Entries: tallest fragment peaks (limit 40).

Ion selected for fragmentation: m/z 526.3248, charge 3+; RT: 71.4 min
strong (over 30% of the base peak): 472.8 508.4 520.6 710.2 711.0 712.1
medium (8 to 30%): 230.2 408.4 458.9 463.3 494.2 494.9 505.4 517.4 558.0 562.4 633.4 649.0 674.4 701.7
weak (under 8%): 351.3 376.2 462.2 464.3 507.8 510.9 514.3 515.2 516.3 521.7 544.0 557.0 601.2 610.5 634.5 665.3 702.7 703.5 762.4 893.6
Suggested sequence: [TMT6plex]-K[TMT6plex]NNEAVSK[TMT6plex]
Match confidence: 0.99
Backbone bonds with an ion: 6 of 7
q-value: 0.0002
Species: Rattus norvegicus
Precursor neutral mass: 1575.953 Da
Fragment ions:
520.6: parent-18^3
472.8: b4^2
508.4: b5^2
463.3: y2
633.4: y4
558.0: b6^2
562.4: y3
408.4: b3^2
376.2: y1
464.3: y2 13C
762.4: y5
634.5: y4 13C
351.3: b2^2

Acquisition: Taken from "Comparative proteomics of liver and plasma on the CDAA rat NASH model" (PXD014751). organism=Rattus norvegicus. Recorded for this sample: strain: Han Wistar (RjHan:WI); time: 12 weeks on diet; diet: CDAA and CSAA animals mixed in one TMT plex. Protease for the digest: trypsin. Spectra were acquired by CID fragmentation; the instrument was Orbitrap Fusion Lumos. Fragment tolerance: 0.5 m/z.